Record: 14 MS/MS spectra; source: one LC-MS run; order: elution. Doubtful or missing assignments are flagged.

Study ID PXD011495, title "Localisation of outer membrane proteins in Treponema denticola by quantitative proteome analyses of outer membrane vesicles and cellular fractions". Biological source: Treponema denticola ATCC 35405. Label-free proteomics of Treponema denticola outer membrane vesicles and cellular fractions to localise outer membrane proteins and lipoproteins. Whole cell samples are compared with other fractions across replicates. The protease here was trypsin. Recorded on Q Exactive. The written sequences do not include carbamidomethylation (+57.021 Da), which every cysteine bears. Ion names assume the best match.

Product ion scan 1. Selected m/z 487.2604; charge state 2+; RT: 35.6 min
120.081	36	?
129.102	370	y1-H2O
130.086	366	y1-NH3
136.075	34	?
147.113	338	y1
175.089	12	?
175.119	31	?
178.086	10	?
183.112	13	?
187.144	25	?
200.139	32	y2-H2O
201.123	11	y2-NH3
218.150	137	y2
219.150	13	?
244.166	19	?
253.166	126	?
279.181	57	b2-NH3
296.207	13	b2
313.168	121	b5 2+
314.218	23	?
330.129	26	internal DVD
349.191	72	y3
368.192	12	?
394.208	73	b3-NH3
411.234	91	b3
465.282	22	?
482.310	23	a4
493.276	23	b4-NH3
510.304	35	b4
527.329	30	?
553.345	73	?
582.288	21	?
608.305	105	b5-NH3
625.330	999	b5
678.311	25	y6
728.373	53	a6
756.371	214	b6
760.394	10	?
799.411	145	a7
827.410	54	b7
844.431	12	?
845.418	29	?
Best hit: [Delta:H(2)C(2)]-IRDVDMAK - probable
Modified residues: an acetaldehyde adduct on the N-terminus
Monoisotopic mass: 972.5063 Da
Error: -0.0 ppm
Matched intensity: 86%
From protein: Flagellin (TDE_1004, Q73NZ6)
Position in protein: 245-252

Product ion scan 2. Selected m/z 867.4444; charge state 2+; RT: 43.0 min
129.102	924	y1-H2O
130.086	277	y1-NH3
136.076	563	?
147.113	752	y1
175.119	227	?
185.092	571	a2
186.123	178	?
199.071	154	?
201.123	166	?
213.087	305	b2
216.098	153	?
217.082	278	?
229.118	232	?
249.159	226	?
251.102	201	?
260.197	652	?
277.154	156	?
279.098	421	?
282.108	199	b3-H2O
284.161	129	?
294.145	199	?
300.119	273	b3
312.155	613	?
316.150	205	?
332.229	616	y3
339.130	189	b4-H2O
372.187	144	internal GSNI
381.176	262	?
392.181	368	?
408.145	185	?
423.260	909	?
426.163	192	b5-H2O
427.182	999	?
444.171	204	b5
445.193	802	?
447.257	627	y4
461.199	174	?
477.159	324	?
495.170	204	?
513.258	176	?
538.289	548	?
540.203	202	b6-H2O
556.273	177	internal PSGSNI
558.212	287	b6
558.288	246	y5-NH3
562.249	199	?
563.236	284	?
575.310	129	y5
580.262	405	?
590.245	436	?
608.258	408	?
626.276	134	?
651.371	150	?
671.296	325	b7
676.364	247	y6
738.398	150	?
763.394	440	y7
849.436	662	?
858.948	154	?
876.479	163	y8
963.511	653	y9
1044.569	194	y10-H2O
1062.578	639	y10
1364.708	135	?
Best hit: DPSGSNIVSLSTQN[Deamidated]GKK selected as M+1 - favoured

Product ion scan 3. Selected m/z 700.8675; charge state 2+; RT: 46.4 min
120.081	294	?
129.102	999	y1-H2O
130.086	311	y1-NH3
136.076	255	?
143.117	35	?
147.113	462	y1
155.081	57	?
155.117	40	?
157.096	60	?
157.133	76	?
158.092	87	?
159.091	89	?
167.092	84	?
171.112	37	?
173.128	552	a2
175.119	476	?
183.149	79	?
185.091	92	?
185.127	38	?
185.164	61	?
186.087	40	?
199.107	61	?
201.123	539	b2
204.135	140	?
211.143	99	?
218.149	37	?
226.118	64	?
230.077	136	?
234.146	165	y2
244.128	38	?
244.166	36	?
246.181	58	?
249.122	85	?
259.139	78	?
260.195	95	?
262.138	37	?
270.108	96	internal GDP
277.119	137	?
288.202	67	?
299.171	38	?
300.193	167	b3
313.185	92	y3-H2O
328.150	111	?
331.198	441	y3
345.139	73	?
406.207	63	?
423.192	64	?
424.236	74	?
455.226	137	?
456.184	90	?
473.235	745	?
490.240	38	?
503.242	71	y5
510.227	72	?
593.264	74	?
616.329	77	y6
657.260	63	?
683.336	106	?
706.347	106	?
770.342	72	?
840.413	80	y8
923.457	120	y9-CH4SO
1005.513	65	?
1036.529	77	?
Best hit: SLVLM[Oxidation]SHLGDPSK selected as M+1 - secure
Modified residues: oxidation on M5
Molecular formula: C60H102N16O20S
Monoisotopic mass: 1398.7177 Da
Matched intensity: 45%
From protein: Phosphoglycerate kinase (pgk, P62421)
Position in protein: 53-65

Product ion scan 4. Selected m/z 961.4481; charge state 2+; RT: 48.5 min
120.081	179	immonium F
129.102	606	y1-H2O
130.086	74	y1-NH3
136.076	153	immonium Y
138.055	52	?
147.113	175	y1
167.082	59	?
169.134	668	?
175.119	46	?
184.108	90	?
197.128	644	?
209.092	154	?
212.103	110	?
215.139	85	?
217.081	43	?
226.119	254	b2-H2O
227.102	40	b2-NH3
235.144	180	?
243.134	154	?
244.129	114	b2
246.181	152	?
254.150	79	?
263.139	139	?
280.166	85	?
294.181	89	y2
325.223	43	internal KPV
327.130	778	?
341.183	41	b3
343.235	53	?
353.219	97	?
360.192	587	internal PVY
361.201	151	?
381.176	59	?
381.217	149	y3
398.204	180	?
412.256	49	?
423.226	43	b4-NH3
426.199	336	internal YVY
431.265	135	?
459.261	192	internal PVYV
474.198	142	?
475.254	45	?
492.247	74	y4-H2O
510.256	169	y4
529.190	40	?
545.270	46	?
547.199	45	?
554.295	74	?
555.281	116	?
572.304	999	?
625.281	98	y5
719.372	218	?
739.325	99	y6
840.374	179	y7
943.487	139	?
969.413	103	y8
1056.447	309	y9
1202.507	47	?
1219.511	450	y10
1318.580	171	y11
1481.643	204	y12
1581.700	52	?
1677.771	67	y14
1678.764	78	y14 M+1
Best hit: DKPVYVYSETNDESFK selected as M+1 - secure
Modified residues: none
Molecular formula: C86H125N19O31
Monoisotopic mass: 1919.8789 Da
Matched intensity: 45%
From protein: Rhodanese-like domain protein (TDE_0839, Q73PG0)
Position in protein: 85-100

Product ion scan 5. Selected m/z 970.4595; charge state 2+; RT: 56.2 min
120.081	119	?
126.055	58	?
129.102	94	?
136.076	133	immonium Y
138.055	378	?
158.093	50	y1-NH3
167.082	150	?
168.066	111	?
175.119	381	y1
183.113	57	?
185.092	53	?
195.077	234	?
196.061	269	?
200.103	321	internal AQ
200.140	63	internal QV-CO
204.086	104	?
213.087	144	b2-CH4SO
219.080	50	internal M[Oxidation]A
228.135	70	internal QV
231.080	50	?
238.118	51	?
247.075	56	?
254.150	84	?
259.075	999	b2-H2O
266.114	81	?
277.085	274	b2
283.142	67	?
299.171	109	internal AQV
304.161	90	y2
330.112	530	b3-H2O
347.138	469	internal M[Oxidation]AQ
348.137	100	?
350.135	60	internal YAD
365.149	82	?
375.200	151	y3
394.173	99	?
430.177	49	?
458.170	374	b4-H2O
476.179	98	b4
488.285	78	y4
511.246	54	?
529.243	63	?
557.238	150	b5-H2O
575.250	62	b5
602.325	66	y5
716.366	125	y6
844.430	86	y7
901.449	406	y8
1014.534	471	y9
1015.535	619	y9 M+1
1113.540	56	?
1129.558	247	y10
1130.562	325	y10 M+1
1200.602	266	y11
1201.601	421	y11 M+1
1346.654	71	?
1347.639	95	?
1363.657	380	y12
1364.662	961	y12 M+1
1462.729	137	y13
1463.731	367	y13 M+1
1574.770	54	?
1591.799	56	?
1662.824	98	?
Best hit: EM[Oxidation]AQVYADLGQNNLAER selected as M+2 - secure
Modified residues: oxidation on M2
Molecular formula: C80H128N24O30S
Monoisotopic mass: 1936.8949 Da
Matched intensity: 77%
From protein: TPR domain protein (TDE_1127, Q73NM5)
Position in protein: 480-496

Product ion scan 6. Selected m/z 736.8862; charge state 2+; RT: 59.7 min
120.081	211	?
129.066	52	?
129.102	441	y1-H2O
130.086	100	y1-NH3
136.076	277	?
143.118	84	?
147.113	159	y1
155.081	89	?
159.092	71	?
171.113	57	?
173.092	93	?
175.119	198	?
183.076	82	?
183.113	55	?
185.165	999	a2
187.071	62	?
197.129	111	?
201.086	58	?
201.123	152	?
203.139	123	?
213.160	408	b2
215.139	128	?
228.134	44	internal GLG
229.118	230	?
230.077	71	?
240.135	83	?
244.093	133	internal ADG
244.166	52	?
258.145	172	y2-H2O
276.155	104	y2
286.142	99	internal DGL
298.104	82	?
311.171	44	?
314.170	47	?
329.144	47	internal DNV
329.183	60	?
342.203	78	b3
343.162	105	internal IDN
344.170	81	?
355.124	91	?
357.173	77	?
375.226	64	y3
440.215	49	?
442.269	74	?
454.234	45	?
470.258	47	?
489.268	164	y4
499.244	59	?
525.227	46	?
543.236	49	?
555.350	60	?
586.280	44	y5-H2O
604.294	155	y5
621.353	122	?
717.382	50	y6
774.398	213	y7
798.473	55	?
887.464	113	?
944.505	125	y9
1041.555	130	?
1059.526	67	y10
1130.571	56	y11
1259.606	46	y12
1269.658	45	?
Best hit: LVEADGLGIDNVEK selected as M+1 - secure
Modified residues: none
Molecular formula: C63H106N16O24
Monoisotopic mass: 1470.7566 Da
Matched intensity: 51%
From protein: Probable nicotinate-nucleotide adenylyltransferase (nadD, Q73LW5)
Position in protein: 283-296

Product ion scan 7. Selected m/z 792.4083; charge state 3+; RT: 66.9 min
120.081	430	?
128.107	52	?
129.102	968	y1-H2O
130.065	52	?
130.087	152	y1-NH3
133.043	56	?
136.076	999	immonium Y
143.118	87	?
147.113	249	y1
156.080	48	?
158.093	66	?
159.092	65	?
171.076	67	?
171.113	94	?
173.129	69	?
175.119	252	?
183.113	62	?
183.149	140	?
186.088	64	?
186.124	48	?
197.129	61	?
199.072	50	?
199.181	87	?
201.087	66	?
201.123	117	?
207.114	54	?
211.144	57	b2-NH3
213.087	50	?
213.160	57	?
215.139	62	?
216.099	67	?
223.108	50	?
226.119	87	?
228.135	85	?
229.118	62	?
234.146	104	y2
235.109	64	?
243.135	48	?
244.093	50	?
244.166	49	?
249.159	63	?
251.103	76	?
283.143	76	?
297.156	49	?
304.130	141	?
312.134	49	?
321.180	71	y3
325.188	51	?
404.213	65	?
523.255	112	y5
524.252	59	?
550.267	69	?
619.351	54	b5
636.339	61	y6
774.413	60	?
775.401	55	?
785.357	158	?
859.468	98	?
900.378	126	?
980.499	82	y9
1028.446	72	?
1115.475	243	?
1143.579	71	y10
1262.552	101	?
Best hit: KVIDYLNAENAYTDKIMASSK selected as M+1 - probable
Modified residues: none
Molecular formula: C104H168N26O35S
Monoisotopic mass: 2373.1886 Da
Matched intensity: 40%
From protein: Protease II (ptrB, Q73KS7)
Position in protein: 40-60

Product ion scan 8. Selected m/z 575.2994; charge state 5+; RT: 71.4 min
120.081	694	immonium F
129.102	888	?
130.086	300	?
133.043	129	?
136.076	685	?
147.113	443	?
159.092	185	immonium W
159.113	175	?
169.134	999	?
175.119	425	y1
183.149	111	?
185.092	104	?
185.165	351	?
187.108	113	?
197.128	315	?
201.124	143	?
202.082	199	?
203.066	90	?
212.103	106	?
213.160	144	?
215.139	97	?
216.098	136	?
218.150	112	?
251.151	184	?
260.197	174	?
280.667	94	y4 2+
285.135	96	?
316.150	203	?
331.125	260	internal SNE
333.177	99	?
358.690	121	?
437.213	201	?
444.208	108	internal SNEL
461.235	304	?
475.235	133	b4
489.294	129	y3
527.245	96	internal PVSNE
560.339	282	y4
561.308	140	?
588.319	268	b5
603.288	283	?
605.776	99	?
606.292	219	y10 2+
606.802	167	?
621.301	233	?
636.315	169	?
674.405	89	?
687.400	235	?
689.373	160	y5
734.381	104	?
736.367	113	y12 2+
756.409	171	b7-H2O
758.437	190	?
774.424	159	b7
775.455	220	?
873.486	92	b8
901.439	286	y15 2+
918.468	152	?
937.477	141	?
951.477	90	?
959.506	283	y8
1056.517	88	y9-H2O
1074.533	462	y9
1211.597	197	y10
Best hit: KMSQLVSVPVSNELFHN[Deamidated]GNVEAWKR selected as M+2 - probable
Modified residues: deamidation on N17
Molecular formula: C127H200N36O38S
Monoisotopic mass: 2869.4545 Da
Matched intensity: 34%
From protein: Uncharacterized protein (TDE_0843, Q73PF6)
Position in protein: 234-258

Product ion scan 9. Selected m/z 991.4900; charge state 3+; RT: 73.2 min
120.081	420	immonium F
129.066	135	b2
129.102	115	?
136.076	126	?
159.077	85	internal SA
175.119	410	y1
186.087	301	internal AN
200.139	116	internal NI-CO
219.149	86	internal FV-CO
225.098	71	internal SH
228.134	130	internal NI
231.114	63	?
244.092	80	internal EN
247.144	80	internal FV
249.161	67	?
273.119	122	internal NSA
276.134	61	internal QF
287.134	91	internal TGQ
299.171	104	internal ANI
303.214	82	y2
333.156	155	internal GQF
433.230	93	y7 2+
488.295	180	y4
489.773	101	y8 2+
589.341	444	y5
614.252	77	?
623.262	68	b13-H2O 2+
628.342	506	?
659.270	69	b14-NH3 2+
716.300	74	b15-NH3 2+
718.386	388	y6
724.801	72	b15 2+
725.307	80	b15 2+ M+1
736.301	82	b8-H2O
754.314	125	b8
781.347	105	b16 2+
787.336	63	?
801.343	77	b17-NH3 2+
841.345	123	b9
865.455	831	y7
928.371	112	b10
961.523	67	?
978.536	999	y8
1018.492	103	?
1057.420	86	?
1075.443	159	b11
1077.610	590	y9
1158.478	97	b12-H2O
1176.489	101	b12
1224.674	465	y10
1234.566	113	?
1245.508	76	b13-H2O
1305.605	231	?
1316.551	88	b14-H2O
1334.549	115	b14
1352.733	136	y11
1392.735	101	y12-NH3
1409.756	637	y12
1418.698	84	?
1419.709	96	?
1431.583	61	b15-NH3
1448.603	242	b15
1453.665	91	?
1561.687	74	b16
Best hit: GAENSASHSSFTSANIGQFVLFETGQKR selected as M+2 - secure
Modified residues: none
Molecular formula: C128H196N38O44
Monoisotopic mass: 2969.4268 Da
Matched intensity: 83%
From protein: Uncharacterized protein (TDE_2708, Q73J68)
Position in protein: 1456-1483

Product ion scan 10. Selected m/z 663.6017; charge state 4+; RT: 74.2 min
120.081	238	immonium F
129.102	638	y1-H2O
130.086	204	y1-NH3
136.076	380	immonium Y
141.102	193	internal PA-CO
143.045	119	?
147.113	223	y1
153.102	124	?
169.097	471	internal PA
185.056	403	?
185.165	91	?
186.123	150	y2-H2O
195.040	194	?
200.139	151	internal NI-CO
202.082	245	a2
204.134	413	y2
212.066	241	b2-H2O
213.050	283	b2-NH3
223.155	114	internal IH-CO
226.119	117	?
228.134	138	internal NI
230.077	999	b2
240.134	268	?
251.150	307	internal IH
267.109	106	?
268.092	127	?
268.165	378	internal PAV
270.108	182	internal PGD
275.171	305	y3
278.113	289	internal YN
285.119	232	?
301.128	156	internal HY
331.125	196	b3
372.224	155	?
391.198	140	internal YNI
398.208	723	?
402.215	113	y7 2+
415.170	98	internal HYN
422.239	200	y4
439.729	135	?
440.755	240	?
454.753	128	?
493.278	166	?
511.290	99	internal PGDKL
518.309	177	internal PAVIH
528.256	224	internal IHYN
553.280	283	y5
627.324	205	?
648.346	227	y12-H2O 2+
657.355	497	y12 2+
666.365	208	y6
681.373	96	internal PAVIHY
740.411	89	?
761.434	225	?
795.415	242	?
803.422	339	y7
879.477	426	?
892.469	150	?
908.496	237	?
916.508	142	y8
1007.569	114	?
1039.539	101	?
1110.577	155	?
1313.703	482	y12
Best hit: DNTPAVIHYNIVPGDKLHIMFAGK selected as M+1 - probable
Modified residues: none
Molecular formula: C121H188N32O33S
Monoisotopic mass: 2649.3737 Da
Matched intensity: 66%
From protein: Hydro-lyase, tartrate/fumarate family, alpha subunit (TDE_1520, Q73MI8)
Position in protein: 123-146

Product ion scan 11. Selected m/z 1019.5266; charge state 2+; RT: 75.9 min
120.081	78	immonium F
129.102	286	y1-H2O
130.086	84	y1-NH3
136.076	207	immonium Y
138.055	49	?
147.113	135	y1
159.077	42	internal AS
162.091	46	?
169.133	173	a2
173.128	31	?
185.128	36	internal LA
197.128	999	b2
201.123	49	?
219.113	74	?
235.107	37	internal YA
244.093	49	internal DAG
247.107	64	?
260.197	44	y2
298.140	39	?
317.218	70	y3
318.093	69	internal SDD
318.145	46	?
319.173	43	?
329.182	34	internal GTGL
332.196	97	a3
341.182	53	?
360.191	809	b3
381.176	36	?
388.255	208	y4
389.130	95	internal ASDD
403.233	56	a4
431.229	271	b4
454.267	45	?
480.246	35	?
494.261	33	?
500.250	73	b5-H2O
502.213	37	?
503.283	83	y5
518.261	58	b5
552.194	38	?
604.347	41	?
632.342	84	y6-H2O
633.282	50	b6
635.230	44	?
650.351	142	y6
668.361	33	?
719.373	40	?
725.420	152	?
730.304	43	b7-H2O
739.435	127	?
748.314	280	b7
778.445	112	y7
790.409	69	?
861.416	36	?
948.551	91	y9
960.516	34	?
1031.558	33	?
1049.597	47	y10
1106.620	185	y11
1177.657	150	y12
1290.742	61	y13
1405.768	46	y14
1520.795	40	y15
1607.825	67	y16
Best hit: [Delta:H(2)C(2)]-LGYASDDLAGTGLKFDAGLK - probable
Modified residues: an acetaldehyde adduct on the N-terminus
Monoisotopic mass: 2037.0419 Da
Error: -1.6 ppm
Matched intensity: 81%
From protein: Major outer sheath protein (TDE_0405, F7IWF6)
Position in protein: 171-190

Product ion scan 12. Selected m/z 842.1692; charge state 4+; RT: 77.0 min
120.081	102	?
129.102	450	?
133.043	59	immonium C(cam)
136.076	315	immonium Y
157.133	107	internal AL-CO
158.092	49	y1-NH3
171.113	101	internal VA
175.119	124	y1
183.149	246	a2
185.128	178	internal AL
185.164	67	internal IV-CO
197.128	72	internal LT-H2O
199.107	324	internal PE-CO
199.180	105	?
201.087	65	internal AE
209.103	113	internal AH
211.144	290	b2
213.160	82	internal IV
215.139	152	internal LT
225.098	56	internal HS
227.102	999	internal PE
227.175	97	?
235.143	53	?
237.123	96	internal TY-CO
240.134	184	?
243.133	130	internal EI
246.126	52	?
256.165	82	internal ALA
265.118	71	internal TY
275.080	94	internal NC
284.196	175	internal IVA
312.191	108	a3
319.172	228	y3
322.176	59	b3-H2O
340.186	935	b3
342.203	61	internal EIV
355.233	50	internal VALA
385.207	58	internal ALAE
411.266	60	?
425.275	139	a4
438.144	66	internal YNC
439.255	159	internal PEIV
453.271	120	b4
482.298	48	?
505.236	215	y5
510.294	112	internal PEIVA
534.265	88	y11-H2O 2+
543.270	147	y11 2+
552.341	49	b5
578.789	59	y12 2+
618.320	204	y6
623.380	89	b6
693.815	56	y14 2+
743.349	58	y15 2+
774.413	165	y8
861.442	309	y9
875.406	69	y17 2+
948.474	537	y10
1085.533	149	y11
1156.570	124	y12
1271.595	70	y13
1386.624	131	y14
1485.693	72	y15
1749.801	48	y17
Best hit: LPEIVALAEKYNCLTYVDDAHSSGVLGESGR selected as M+2 - probable
Modified residues: only the fixed ones
Molecular formula: C146H231N39O50S
Monoisotopic mass: 3362.6453 Da
Matched intensity: 88%
From protein: 8-amino-7-oxononanoate synthase (TDE_2194, Q73KM3)
Position in protein: 192-222

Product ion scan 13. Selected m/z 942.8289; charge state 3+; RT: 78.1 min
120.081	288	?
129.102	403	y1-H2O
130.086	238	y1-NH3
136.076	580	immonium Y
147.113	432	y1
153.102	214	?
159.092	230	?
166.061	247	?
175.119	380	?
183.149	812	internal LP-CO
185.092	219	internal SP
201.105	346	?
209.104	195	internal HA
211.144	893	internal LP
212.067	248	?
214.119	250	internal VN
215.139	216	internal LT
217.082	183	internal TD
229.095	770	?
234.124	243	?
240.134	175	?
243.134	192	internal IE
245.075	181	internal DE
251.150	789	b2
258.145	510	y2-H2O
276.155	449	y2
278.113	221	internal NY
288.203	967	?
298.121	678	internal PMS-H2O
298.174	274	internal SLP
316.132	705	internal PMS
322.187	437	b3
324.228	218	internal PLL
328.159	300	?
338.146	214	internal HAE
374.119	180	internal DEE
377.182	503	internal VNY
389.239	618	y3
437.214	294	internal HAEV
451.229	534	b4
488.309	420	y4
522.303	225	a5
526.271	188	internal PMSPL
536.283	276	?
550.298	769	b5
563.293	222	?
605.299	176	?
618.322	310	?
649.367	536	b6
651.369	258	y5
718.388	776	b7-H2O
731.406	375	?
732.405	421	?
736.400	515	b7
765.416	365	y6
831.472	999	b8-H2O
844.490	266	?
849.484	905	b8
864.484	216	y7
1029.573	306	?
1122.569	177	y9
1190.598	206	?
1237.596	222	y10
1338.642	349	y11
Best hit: IHAEVVSLPMSPLLTDEEVNYVIEK selected as M+1 - secure
Modified residues: none
Molecular formula: C127H205N29O41S
Monoisotopic mass: 2824.4568 Da
Matched intensity: 72%
From protein: Aminotransferase, DegT/DnrJ/EryC1/StrS family (TDE_1426, Q73MT1)
Position in protein: 338-362

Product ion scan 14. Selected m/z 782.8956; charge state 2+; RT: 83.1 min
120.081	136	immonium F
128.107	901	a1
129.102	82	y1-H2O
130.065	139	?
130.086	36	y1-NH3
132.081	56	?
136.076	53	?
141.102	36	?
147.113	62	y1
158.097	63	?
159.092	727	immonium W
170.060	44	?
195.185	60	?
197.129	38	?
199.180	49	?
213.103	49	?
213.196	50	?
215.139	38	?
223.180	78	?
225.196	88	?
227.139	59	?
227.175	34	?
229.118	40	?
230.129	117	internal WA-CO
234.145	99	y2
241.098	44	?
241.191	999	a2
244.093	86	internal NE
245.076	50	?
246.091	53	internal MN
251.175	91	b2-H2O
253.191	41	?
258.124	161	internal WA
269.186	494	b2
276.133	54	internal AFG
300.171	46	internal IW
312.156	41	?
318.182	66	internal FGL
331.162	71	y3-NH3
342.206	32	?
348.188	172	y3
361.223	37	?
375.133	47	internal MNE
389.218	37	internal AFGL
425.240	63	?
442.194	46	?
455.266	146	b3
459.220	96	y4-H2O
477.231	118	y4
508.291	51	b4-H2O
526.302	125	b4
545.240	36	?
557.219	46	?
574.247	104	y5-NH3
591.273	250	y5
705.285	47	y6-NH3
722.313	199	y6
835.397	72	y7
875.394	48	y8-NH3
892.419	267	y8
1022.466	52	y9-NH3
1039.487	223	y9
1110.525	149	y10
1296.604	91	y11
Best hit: [Acetyl]-LIWAFGLMNENSK - probable
Modified residues: acetylation on the N-terminus
Molecular formula: C72H109N17O20S
Monoisotopic mass: 1563.7756 Da
Error: +0.7 ppm
Matched intensity: 82%
From protein: Peptide ABC transporter, peptide-binding protein OppA (oppA, Q73NT1)
Position in protein: 61-73